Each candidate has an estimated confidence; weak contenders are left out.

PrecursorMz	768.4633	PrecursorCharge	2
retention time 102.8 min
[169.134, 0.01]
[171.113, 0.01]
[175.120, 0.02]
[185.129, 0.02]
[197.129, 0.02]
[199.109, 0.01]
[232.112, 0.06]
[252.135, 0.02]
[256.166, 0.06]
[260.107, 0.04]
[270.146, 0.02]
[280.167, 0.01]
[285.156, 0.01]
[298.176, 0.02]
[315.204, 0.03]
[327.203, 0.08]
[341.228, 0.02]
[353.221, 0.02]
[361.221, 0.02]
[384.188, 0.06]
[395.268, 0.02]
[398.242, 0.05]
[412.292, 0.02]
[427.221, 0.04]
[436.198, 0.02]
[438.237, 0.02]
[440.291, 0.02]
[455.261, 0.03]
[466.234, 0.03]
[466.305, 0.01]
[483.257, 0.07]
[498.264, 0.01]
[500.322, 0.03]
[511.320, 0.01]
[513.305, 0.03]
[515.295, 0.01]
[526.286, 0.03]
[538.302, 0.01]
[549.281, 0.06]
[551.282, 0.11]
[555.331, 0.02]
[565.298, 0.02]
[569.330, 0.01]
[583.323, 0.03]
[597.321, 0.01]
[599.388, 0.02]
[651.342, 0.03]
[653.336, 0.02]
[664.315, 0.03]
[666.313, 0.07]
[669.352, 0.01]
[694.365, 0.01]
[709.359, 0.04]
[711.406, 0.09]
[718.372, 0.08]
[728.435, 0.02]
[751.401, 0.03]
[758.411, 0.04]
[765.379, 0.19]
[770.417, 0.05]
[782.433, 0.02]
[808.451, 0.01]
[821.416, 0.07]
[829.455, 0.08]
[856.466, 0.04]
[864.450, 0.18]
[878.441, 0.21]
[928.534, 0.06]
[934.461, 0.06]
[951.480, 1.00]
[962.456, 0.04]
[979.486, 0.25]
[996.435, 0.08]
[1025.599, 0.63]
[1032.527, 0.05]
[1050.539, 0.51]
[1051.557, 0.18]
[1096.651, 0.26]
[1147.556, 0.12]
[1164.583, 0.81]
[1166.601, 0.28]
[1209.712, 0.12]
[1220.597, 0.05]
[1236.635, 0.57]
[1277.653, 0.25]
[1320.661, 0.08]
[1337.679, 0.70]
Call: ALAALAPSLEVGKPAK (0.99)
Molecular formula: C70H122N18O20 | Calculated mass: 1534.9083 Da | Precursor mass error: +2.5 ppm | Share of listed intensity explained: 17% | Bond coverage: 10 of 15 | Measured neutral mass: 1534.912 Da
Fragment ions: 1025.599 -> y10, 1096.651 -> y11, 1209.712 -> y12, 711.406 -> y7-NH3, 327.203 -> b4, 256.166 -> b3, 928.534 -> y9, 500.322 -> y5, 315.204 -> y3, 513.305 -> y10++, 599.388 -> y6, 298.176 -> y3-NH3, 412.292 -> a5, 440.291 -> b5, 185.129 -> b2, 728.435 -> y7, 511.320 -> b6
Likely also present: C[Carbamidomethyl]VINATGPFTDSVR (2+, m/z 768.88): 175.120 -> y1, 260.107 -> b2, 361.221 -> y3, 821.416 -> y7, 878.441 -> y8, 979.486 -> y9, 1277.653 -> y12

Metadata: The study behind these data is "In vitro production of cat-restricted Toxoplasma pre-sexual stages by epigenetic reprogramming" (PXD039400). The study covers Homo sapiens and Toxoplasma gondii RH. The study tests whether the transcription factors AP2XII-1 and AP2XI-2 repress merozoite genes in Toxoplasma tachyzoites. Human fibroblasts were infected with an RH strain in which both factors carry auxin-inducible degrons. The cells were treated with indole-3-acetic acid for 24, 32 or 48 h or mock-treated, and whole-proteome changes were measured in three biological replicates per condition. The sample: strain: RH AP2XII-1 mAID / AP2XI-2 mAID; material: infected human foreskin fibroblast cells; genotype: AP2XII-1 and AP2XI-2 conditional double knockdown (auxin-inducible degron); treatment: indole-3-acetic acid (AP2 depletion); time: 48 h; medium: DMEM with 10% fetal bovine serum. The peptides come from proteins digested with trypsin. Spectrometer: Q Exactive HF.